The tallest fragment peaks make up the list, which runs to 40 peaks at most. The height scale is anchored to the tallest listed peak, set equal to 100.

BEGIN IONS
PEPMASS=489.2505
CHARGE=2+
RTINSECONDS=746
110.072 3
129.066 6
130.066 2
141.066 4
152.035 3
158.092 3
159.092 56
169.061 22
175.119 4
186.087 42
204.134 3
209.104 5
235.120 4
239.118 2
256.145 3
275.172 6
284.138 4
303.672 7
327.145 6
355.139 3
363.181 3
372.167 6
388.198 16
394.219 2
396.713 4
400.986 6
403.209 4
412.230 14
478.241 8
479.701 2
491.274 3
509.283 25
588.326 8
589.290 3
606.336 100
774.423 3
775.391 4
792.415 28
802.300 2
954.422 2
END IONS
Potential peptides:
- GQWPPHAGK (0.99)
Formula: C45H64N14O11
Monoisotopic mass: 976.4879 Da
Mass error: -1.5 ppm
Observed mass: 976.486 Da
Peak identities:
imm H	110.072
internal-AG	129.066
a2	158.092
imm W	159.092
b2-NH3	169.061
b2	186.087
y2	204.134
internal-HA	209.104
internal-PH	235.120
internal-WP-CO	256.145
y3	275.172
internal-WP	284.138
y6 2+	303.672
b3-NH3	355.139
b3	372.167
y7-NH3 2+	388.198
y4-H2O	394.219
y7 2+	396.713
internal-PPHA	403.209
y4	412.230
y5	509.283
y6	606.336
y7-NH3	775.391
y7	792.415

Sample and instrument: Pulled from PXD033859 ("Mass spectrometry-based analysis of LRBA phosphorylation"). The sample is from Mus musculus. Myc-tagged LRBA was overexpressed with the vasopressin V2 receptor in HEK293T cells and treated with the V2R agonist dDAVP or vehicle. LRBA was pulled down, gel-separated and digested with different proteases to map phosphorylation sites. Sample conditions: strain: HEK293T; extract: trypsin digest. Proteins were proteolysed with trypsin. Instrument used: Orbitrap Fusion Lumos.